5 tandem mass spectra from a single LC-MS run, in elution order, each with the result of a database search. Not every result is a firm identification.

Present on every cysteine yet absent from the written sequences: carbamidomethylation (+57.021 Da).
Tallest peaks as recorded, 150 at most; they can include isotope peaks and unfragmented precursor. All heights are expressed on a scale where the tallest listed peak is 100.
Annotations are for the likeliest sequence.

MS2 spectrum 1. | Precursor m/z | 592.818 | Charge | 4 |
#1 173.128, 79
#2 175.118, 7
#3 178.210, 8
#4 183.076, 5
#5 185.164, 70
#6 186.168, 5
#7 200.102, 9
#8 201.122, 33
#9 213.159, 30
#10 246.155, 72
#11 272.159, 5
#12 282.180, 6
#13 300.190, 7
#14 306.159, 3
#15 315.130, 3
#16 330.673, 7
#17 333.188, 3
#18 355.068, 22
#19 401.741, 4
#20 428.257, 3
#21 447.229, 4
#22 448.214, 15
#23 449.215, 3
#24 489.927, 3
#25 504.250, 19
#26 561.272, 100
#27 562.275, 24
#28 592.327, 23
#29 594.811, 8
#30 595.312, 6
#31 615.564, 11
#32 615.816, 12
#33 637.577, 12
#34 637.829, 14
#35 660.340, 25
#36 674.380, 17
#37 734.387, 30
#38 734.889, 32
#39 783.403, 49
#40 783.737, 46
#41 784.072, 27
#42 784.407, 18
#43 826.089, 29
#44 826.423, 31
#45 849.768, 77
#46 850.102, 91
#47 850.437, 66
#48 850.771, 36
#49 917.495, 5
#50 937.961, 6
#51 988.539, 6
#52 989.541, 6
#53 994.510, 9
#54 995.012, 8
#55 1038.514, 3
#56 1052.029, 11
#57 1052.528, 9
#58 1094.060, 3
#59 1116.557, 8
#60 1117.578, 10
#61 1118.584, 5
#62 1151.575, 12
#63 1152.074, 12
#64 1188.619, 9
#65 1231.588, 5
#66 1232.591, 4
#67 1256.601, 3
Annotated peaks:
175.118  y1
200.102  internal-AAG
246.155  y2
330.673  y7²⁺
333.188  y3
447.229  y4
489.927  b14³⁺
504.250  y5
561.272  y6
562.275  y6 iso1
660.340  y7
734.387  b14²⁺
734.889  b14²⁺ iso1
1038.514  b9-H2O
Leading candidate: AADHSKLWFVIAAGLGAVGGNSAR (confidence 0.90)
Molecular formula: C106H166N32O30
Explained intensity: 25%
Species: Mycolicibacterium smegmatis
Observed mass: 2367.243 Da

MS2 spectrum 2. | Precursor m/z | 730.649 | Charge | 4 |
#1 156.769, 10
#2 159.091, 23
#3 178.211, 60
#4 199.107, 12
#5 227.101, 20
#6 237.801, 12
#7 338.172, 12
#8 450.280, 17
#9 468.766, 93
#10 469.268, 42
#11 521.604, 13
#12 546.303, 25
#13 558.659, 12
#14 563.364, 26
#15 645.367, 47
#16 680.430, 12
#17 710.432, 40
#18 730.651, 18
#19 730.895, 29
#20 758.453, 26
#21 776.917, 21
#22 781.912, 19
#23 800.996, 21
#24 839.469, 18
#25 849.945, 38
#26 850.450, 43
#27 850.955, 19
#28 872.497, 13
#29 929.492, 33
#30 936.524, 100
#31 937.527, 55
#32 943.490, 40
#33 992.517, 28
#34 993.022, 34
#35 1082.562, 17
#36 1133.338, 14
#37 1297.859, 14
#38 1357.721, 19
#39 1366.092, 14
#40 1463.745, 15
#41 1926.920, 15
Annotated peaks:
159.091  imm W
199.107  internal-PE-CO
227.101  internal-PE
450.280  y3
468.766  y7²⁺
469.268  y7²⁺ iso1
521.604  y12³⁺
546.303  b4
563.364  y4
645.367  b5
710.432  y5
758.453  b6
781.912  y12²⁺
839.469  y6
849.945  b15²⁺
850.450  b15²⁺ iso1
850.955  b15²⁺ iso2
872.497  b7
936.524  y7
937.527  y7 iso1
992.517  b17²⁺
993.022  b17²⁺ iso1
1357.721  b12
Leading candidate: RIEFVLNSADVIHGFWVPEFLFKR (confidence 0.90)
Molecular formula: C141H207N35O33
Explained intensity: 68%
Species: Mycolicibacterium smegmatis
Observed mass: 2918.567 Da

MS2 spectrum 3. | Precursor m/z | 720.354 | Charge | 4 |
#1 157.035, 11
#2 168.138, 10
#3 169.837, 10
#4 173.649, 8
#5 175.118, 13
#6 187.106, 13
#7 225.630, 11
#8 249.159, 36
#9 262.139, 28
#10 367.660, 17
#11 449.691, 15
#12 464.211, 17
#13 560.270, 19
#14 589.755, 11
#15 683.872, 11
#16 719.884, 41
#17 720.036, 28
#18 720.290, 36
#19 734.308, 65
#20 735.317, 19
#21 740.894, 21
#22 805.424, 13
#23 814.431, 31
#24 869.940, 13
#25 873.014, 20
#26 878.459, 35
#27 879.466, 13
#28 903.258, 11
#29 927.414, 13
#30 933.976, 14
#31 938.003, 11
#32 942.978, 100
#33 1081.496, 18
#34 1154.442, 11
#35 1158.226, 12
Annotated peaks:
175.118  y1
367.660  y6²⁺
560.270  internal-PEYAV
734.308  y6
735.317  y6 iso1
927.414  b9
1081.496  y9
Leading candidate: QAADQNADLVVLPEYAVFTVPTMDDR (confidence 0.60) / none of these (confidence 0.40)
Observed mass: 2877.387 Da

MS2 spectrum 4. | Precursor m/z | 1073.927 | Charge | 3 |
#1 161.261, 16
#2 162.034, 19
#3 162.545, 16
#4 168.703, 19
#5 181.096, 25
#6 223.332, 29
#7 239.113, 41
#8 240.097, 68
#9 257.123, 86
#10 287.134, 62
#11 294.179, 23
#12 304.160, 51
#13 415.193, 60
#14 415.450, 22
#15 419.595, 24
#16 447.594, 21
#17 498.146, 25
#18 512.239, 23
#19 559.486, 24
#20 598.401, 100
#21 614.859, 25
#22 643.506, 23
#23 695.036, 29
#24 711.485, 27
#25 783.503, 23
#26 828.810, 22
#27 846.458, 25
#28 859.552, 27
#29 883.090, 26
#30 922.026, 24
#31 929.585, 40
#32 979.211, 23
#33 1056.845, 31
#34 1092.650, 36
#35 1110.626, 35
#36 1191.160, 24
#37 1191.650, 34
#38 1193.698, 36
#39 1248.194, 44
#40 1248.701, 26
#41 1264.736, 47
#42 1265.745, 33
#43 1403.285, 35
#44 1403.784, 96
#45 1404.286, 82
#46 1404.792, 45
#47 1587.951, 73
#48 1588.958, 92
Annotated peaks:
287.134  b3
415.193  b4
512.239  b5
598.401  y5
711.485  y6
929.585  y8
1092.650  y9
1191.160  y21²⁺
1193.698  y10
1264.736  y11
1265.745  y11 iso1
1403.285  y25²⁺
1403.784  y25²⁺ iso1
1404.286  y25²⁺ iso2
1404.792  y25²⁺ iso3
1587.951  y14
1588.958  y14 iso1
Leading candidate: SAQQPTIIYTLTDEAPLLATYAFLPVVRK (confidence 0.90)
Molecular formula: C150H239N35O43
Explained intensity: 50%
Species: Mycolicibacterium smegmatis
Observed mass: 3218.759 Da

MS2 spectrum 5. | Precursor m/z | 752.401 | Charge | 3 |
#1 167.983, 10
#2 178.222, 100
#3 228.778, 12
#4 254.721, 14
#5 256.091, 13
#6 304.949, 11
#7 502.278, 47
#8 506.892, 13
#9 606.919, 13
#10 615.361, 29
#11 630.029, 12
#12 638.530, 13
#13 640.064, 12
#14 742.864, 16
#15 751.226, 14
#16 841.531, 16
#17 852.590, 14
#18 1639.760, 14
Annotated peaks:
256.091  b3-H2O
502.278  y4
615.361  y5
841.531  y7
Leading candidate: DSALTPEETELVELLIPVMR (confidence 0.60) / none of these (confidence 0.40)
Observed mass: 2254.181 Da

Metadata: Sample source (organism): Mycolicibacterium smegmatis. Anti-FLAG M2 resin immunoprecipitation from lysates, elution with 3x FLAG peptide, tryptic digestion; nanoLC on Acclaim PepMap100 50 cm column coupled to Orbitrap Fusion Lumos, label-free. Recorded for this sample: material: cells; genotype: ApeB-FLAG; treatment: anhydrotetracycline induction; dose: 10 ng/mL anhydrotetracycline; time: stationary phase (24 h); medium: Middlebrook 7H9 with 0.2% glycerol and 0.05% Tween 80; extract: anti-FLAG immunoprecipitation eluate. Digested with trypsin. The spectra come from Orbitrap Fusion Lumos, and fragmentation was by HCD.